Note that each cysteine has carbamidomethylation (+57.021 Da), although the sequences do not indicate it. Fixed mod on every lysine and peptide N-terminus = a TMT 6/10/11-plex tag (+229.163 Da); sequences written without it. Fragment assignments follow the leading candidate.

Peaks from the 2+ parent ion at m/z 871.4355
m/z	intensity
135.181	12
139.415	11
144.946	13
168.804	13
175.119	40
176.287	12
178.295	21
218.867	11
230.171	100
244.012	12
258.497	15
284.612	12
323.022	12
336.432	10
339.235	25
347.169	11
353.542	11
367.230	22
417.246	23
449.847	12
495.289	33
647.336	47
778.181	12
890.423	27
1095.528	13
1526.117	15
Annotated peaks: y1 (175.119); whole tag (230.171); a1 (339.235); b1 (367.230); y3 (417.246); b2 (495.289); y5 (647.336); y7 (890.423); b7 (1095.528)
Plausible peptides: {"HQLEDQDTEIER": "99%"}
PTMs: only the fixed ones; Formula: C69[13C]4H117N20[15N]O28; Monoisotopic mass: 1740.8481 Da; Precursor error: +4.8 ppm; Matched intensity: 60%; Source protein: Ras-specific guanine nucleotide-releasing factor 2 (Rasgrf2, P70392); Protein positions: 166-177; Neutral mass: 1740.856 Da; Residues whose order the peaks leave open: L3-D5, Q6-D7, T8-E9, I10-E11

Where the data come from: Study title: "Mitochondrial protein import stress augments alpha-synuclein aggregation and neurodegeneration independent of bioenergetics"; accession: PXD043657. Sample organism: Mus musculus. Mouse model of Parkinson disease expressing A53T alpha-synuclein was compared with the same model carrying a mild mitochondrial protein import clogger (Ant1 mutant). Detergent-insoluble fractions of spinal cord were analysed by TMT proteomics to find co-aggregating mitochondrial proteins. Sample conditions: material: spinal cord, Triton X-100 insoluble fraction; extract: 0.5% Triton X-100 insoluble fraction. Protein digestion was performed with trypsin. Analysis was carried out on Orbitrap Fusion Lumos.